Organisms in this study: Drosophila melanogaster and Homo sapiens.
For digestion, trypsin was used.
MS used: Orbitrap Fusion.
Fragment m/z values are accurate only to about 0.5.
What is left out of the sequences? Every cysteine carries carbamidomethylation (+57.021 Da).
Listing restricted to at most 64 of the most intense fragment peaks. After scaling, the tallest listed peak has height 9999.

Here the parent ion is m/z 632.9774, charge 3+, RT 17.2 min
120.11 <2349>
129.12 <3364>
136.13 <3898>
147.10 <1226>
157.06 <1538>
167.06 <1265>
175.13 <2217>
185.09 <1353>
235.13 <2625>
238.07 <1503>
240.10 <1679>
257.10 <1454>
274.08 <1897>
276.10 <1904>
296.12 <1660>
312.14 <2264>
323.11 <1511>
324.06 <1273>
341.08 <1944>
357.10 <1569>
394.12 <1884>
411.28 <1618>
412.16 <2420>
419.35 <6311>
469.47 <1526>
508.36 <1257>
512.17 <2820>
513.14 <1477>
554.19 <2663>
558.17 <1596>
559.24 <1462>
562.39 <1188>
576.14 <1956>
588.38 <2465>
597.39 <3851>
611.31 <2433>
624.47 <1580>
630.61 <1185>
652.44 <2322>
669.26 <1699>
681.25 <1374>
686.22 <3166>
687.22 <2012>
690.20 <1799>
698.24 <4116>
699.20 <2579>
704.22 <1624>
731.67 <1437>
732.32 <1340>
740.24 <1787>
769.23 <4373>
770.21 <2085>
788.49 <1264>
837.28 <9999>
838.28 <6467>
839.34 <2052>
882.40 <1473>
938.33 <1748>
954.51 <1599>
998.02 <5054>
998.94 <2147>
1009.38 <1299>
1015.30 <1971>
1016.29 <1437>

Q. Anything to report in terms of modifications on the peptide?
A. No, there is none to report.

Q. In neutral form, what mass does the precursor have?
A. It comes to 1895.910 Da, via (m/z − 1.00728) × 3.

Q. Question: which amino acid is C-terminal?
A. Arginine (R)

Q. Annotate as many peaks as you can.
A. imm F at 120.11, b2(2+) at 129.12, y1-H2O or y2(2+) at 157.06, y1 at 175.13, b2-NH3 at 240.10, b2 at 257.10, y2 at 312.14, b3-NH3 at 341.08, b4-NH3 at 412.16, y7(2+) at 419.35, y4 at 554.19, b5-H2O at 558.17, b5 at 576.14, y11(2+) at 597.39, y5 at 669.26, b6-H2O at 686.22, b6 at 704.22, y6 at 740.24, y7 at 837.28, y7 isotope at 838.28, y8 at 938.33, y9 at 1009.38

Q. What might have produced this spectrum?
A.
- QQTAFQPSATPADLEHR [99%]

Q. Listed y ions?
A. y1, y2, y4, y5, y6, y7, y8, y9 and y11.

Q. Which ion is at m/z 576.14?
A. The peak at m/z 576.14 is the ion b5, which here means the first 5 residues (QQTAF), charge 1+.

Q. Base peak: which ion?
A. Assignment for m/z 837.28: y7, i.e. the last 7 residues (PADLEHR), charge 1+.

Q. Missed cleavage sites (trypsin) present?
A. No missed sites.